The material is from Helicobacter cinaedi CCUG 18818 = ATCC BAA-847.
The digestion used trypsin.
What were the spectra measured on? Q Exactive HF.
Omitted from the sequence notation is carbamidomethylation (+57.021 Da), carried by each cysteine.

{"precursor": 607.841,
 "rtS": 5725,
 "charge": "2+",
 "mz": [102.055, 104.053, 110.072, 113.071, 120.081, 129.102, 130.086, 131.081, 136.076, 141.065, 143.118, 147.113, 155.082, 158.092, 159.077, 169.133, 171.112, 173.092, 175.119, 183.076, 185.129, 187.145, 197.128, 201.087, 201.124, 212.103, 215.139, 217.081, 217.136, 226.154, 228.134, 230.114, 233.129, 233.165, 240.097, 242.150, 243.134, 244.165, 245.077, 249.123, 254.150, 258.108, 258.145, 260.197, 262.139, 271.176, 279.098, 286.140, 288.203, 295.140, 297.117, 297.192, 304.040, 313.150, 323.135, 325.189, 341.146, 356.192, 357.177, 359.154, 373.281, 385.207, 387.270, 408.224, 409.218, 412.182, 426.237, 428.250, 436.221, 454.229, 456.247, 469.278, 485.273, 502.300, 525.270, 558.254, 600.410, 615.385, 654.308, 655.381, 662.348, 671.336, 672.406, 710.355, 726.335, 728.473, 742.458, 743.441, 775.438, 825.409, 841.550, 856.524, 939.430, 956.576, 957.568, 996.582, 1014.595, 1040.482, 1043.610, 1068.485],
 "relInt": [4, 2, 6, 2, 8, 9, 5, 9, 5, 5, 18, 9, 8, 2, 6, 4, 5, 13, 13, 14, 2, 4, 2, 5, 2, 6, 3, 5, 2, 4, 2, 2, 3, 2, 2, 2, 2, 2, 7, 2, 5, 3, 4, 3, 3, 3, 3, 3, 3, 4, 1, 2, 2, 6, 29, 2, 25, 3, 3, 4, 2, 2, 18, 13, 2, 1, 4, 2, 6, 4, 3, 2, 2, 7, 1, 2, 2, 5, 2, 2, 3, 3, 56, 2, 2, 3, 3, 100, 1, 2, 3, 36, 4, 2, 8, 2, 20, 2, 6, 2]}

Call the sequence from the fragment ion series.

The 2+ precursor at m/z 607.841 corresponds to a neutral mass of 1213.667 Da.

y ladder as read from the C-terminus, with water plus a proton (19.018) as the base:
y1 175.119: +156.101 = R
y2 288.203: +113.084 = L/I
y3 387.270: +99.067 = V
y4 502.300: +115.030 = a mass that would fit D
y5 615.385: +113.085 = L/I
y6 672.406: +57.021 = G
y7 743.441: +71.035 = A
y8 856.524: +113.083 = L/I
y9 957.568: +101.044 = T
y10 1014.595: +57.027 = G
Subtracting the last y ion from MH+: 200.08 = possibly A + E (order not shown)

The b series is read from the N-terminus and starts from a proton (1.007):
b2 201.087: +200.080 = possibly A + E (order not shown)
b3 258.108: +57.021 = G
b4 359.154: +101.046 = T

The steps fix <200.080>GTLAGL<115.030>VLR, where a mass stands for residues that they leave open. Mass does not tell L from I, so L stands for either.

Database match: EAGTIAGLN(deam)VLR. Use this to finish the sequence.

EA accounts for the 200.080 gap (calc. 200.080).
N(deam) accounts for the 115.030 gap (calc. 115.027).
Peptide mass: 1213.667 Da (calculated).

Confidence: high
Annotated peaks: 175.119 y1 | 288.203 y2 | 387.270 y3 | 502.300 y4 | 615.385 y5 | 672.406 y6 | 743.441 y7 | 856.524 y8 | 957.568 y9 | 1014.595 y10 | 201.087 b2 | 258.108 b3 | 359.154 b4 | 158.092 y1-NH3 | 271.176 y2-NH3 | 485.273 y4-NH3 | 655.381 y6-NH3 | 996.582 y10-H2O | 183.076 b2-H2O | 240.097 b3-H2O | 341.146 b4-H2O | 454.229 b5-H2O | 525.270 b6-H2O | 102.055 a1 | 173.092 a2 | 230.114 a3 | 131.081 internal GT-CO | 141.065 internal GT-H2O | 143.118 internal GL-CO | 159.077 internal GT | 171.112 internal GL | 185.129 internal IA | 187.145 internal TI-CO | 197.128 internal TI-H2O | 215.139 internal TI | 242.150 internal IAG | 286.140 internal GLN(deam) | 357.177 internal AGLN(deam) | 385.207 internal GLN(deam)V